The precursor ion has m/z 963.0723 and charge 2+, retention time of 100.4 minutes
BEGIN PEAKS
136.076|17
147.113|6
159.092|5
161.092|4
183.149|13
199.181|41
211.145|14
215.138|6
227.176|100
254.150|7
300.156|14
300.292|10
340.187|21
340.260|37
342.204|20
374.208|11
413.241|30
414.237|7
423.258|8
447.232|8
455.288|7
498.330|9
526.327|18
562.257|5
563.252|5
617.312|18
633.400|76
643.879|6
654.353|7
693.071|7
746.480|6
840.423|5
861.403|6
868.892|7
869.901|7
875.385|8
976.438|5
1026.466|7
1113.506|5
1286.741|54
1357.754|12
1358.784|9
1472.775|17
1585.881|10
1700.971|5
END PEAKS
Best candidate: ILILDAPTNDLLPLYIK, 99%
Modifications: none
Monoisotopic mass: 1924.1285 Da
Bonds covered: 9 of 16
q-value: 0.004
Measured neutral mass: 1924.130 Da
Order taken from the database: P7-L11, P13-L14, Y15-I16
Peak annotations:
* 136.076 = Imm-Y
* 147.113 = y1
* 183.149 = internal-LP-CO
* 199.181 = a2
* 211.145 = internal-LP
* 227.176 = b2
* 300.156 = internal-LDA
* 340.260 = b3
* 342.204 = internal-ILD
* 374.208 = internal-PLY
* 413.241 = internal-ILDA
* 423.258 = y3
* 455.288 = internal-LILD
* 633.400 = y5
* 643.879 = y11^2
* 746.480 = y6
* 1286.741 = y11
* 1357.754 = y12
* 1472.775 = y13
* 1585.881 = y14

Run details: The specimen is from Plasmodium falciparum 3D7. The study identifies proteins associated with var virulence gene regulatory elements in Plasmodium falciparum by targeting a tagged, catalytically inactive Cas9 to var promoters or introns, cross-linking, and immunoprecipitating chromatin for label-free proteomics. A non-targeted dCas9 strain served as background control, with replicate immunoprecipitations per strain. Sample conditions: strain: 3D7. Peptides were produced with trypsin as the protease. Note that the data were acquired on Q Exactive HF-X with HCD fragmentation.